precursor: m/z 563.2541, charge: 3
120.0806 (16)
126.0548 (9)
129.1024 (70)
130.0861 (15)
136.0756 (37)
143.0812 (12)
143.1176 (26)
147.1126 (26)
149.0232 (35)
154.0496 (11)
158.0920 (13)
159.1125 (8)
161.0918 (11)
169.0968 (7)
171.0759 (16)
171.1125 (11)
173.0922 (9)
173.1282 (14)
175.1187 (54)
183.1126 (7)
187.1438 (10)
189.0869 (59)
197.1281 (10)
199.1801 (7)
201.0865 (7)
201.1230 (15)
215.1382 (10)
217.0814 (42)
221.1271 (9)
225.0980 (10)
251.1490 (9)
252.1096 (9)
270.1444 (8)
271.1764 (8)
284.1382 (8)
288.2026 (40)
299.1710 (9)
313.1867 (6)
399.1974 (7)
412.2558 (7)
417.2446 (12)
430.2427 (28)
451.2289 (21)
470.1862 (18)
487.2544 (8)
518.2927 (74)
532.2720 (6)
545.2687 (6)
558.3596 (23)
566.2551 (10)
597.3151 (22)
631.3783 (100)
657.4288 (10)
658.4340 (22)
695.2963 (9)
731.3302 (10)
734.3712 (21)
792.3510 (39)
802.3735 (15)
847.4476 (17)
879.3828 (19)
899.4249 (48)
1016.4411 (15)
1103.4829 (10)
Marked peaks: {"y_1 +R": 175.1187, "y_3 +FE": 451.2289, "y_4 +D": 566.2551, "y_5 +E": 695.2963, "y_6 +P": 792.3510, "y_7 +S": 879.3828, "y_8 +H": 1016.4411, "y_9 +S": 1103.4829, "b_2 +AV": 171.1125, "y_1-NH3": 158.0920, "b_5-H2O++": 284.1382, "a_2": 143.1176, "imm(F)": 120.0806, "imm(Y)": 136.0756}
Candidates:
  AVYNHSHSPEDFER	99%
Mods: none
Calculated monoisotopic mass: 1686.7386 Da
Precursor error: +1.1 ppm
Cleavages seen: 9 of 13
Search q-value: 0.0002
From protein: EOG090X0HTT (A0A3Q0KMJ6)
Organism: Schistosoma mansoni
Observed mass: 1686.740 Da
Residues whose order the peaks leave open: A1-V2, Y3-H5, F12-E13

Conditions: The sample analysed here came from Schistosoma mansoni. Experimental condition: material: male head; time: adult, 45 days after mouse infection; sex: male. Enzymatic digestion was performed using trypsin.